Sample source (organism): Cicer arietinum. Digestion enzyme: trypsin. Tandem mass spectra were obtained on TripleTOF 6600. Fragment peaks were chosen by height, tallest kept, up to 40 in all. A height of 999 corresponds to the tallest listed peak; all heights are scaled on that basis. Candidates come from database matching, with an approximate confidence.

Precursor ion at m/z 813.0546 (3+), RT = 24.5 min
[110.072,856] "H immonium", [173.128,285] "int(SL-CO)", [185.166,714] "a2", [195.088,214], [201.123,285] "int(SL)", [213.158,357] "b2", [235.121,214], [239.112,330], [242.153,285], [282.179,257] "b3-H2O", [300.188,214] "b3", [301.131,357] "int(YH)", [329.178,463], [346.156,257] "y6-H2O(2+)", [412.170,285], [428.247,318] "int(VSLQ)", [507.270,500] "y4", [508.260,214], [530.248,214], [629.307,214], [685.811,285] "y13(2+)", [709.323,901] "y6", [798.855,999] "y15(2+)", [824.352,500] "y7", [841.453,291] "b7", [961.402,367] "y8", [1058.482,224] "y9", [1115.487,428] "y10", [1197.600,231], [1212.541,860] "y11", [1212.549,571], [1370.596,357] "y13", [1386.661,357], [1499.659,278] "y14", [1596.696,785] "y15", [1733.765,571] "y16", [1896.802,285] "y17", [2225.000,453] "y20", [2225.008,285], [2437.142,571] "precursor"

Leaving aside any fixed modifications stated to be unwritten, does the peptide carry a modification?
None.

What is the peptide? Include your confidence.
IVSLQYHPEASPGPHDSDNAFR - 99%